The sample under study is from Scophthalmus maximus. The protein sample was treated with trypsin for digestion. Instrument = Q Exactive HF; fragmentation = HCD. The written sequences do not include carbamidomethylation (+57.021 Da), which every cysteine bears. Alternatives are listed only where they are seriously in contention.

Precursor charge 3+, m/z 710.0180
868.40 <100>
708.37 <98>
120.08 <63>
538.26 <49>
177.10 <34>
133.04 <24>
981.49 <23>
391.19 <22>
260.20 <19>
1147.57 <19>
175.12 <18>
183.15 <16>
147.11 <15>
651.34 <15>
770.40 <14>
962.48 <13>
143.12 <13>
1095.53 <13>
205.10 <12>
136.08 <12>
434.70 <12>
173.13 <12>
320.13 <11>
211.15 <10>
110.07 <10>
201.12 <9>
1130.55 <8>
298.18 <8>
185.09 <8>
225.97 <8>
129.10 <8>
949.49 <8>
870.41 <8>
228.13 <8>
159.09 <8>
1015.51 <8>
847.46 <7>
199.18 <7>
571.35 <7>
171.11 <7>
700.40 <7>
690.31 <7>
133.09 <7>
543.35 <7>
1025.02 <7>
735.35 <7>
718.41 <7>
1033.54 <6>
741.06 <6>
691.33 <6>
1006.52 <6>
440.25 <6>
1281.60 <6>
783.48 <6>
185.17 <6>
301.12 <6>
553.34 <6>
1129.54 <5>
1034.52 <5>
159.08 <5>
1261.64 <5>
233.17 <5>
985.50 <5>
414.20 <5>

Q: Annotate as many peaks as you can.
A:
175.12	y1 +R
391.19	y3 +SE
538.26	y4 +F
651.34	y5 +L
708.37	y6 +G
868.40	y7 +C
434.70	y7²⁺
981.49	y8 +L
1095.53	y9 +N
1281.60	y11 +DA
171.11	b2 +LG
718.41	b7
847.46	b8 +E
962.48	b9 +D
1147.57	b11 +AN
691.33	y6-NH3
870.41	y15-H2O²⁺
440.25	b5-H2O
553.34	b6-H2O
700.40	b7-H2O
1015.51	b10-H2O
1129.54	b11-H2O
143.12	a2
173.13	int(LS-CO)
201.12	int(LS)
228.13	int(NL)
301.12	int(DAN)
414.20	int(DANL)
120.08	Imm-F
133.04	Imm-C(cam)

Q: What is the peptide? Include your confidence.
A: LGLSSLFEDANLCGLFSER, 0.99

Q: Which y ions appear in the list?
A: y1, y3, y4, y5, y6, y7, y8, y9 and y11.

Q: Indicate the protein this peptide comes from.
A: C1 inhibitor isoform 2 (serping1, A0A2U9BPJ8), residues 515 to 533; the same sequence is also encoded elsewhere (other genes: 1).

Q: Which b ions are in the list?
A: b2, b7, b8, b9 and b11.